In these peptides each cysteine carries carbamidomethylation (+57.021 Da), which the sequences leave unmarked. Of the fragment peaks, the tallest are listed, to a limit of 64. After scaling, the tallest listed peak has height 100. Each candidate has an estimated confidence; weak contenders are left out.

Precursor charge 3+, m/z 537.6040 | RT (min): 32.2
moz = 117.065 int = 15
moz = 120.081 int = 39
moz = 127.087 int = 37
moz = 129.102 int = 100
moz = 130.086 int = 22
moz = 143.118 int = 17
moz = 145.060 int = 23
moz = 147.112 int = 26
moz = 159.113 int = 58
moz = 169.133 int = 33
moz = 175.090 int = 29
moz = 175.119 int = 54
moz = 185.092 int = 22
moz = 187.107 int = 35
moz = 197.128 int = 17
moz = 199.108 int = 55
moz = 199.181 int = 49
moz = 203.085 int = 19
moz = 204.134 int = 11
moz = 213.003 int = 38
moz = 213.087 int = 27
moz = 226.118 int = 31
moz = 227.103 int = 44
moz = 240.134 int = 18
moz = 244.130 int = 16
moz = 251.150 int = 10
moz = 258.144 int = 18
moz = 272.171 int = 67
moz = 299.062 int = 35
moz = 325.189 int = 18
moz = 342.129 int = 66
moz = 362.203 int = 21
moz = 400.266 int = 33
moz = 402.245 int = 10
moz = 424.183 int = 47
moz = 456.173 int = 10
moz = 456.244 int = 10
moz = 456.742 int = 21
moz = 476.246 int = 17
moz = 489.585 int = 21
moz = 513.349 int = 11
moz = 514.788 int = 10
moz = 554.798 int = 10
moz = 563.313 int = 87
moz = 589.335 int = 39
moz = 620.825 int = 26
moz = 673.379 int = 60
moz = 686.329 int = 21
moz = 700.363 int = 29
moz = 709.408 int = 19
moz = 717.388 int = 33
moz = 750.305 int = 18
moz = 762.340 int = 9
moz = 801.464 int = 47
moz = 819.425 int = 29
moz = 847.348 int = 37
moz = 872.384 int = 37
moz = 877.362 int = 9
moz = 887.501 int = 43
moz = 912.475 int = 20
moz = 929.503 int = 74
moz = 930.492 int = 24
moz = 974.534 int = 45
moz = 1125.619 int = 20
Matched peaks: 117.07 [a2], 145.06 [b2], 175.12 [y1], 272.17 [y2], 325.19 [internal PVQ], 342.13 [internal PED], 400.27 [y3], 456.74 [y7-NH3^2], 489.59 [y12^3], 513.35 [y4], 514.79 [y8^2], 554.80 [y9-NH3^2], 563.31 [y9^2], 620.83 [y10^2], 673.38 [y5], 912.48 [y7-NH3], 929.50 [y7], 1125.62 [y9]
Shortlist: {"GSPEDPVQQCIKPR": 0.99}
Mods: only the fixed ones
Calculated monoisotopic mass: 1609.7882 Da
Intensity explained: 32%
Bond coverage: 10 of 13
Protein match: Metalloendopeptidase (DPMN_149958, A0A9D4FCS7)
Species: Dreissena polymorpha
Measured neutral mass: 1609.790 Da
Termini: one end was not made by the enzyme
Order not shown by the fragments: G1-S2, P3-E4

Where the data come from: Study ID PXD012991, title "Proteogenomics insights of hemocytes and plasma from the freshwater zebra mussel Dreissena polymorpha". Taxonomy: Dreissena polymorpha. Cleavage enzyme: trypsin. Spectra from Q Exactive.